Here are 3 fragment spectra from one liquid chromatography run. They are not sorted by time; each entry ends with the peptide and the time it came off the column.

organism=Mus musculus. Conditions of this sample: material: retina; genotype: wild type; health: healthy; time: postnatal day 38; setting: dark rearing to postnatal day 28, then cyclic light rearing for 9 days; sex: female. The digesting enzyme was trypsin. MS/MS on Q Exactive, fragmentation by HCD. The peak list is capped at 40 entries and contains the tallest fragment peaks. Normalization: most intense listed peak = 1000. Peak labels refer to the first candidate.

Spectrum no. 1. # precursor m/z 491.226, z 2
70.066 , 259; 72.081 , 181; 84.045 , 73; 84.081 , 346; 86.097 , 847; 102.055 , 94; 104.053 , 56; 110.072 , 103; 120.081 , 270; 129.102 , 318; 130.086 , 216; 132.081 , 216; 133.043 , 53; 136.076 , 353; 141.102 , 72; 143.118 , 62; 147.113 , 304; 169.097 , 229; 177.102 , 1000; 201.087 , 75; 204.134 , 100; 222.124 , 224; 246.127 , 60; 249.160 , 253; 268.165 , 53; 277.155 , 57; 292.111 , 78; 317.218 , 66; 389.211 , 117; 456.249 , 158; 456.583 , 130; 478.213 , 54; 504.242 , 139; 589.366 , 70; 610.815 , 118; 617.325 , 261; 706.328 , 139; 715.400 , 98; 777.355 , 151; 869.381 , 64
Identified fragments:
- 147.11: y(1) +K
- 389.21: y(4) +NGA
- 504.24: y(5) +D
- 617.33: y(6) +L
- 777.36: y(7) +C[Carbamidomethyl]
- 478.21: b(3) +[Carbamidomethyl]-FC[Carbamidomethyl]L
- 129.10: y(1)-H2O
- 130.09: y(1)-NH3
- 177.10: a(1)
- 84.08: imm. K-NH3
- 86.10: imm. L/I
- 120.08: imm. F
- 133.04: imm. C(cam)
Proposed sequence: [Carbamidomethyl]-FC[Carbamidomethyl]LDNGAK
Posterior probability: 90%
Close rivals: none found
Retention time: 40.5 min

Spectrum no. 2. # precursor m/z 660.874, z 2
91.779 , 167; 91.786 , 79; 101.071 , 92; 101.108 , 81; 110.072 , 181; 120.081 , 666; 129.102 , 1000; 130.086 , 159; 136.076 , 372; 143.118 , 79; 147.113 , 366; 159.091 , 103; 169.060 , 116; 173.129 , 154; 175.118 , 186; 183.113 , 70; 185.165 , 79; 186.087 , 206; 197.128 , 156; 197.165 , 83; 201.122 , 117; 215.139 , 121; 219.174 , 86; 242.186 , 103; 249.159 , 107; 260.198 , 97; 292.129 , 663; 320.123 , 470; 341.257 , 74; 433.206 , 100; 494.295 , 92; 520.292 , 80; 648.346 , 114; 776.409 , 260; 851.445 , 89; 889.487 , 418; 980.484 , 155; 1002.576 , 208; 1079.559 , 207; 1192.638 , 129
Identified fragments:
- 147.11: y(1) +K
- 260.20: y(2) +L
- 494.30: y(4) +SF
- 851.45: y(7) +DLE
- 980.48: y(8) +E
- 1079.56: y(9) +V
- 1192.64: y(10) +L
- 242.19: b(2) +KL
- 341.26: b(3) +V
- 129.10: y(1)-H2O
- 130.09: y(1)-NH3
- 101.11: a(1)
- 120.08: imm. F
Proposed sequence: KLVEDLESFLK
Posterior probability: 99%
Close rivals: none found
Retention time: 109.3 min

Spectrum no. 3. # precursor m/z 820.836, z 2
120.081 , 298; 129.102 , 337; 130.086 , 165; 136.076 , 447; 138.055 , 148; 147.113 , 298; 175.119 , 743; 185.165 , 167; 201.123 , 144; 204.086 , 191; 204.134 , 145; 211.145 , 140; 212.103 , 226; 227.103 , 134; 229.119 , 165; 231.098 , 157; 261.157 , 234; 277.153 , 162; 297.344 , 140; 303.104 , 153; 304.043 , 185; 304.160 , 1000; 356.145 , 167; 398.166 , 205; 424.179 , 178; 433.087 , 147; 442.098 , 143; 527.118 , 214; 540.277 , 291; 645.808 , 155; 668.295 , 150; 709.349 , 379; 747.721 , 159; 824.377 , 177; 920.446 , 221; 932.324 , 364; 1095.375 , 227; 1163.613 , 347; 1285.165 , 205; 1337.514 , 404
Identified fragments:
- 175.12: y(1) +R
- 304.16: y(2) +E
- 709.35: y(5) +YIE
- 824.38: y(6) +D
- 540.28: y(8)++ +VR
- 304.04: b(2) +C[Pyro-carbamidomethyl]C[Carbamidomethyl]
- 433.09: b(3) +E
- 932.32: b(7)
- 1095.38: b(8) +Y
- 1337.51: b(10) +IE
- 201.12: internal-EV-CO
- 229.12: internal-EV
- 277.15: internal-YI
- 136.08: imm. Y
Proposed sequence: C[Pyro-carbamidomethyl]C[Carbamidomethyl]EEVRDYIEER
Posterior probability: 90%
Close rivals: none found
Retention time: 92.0 min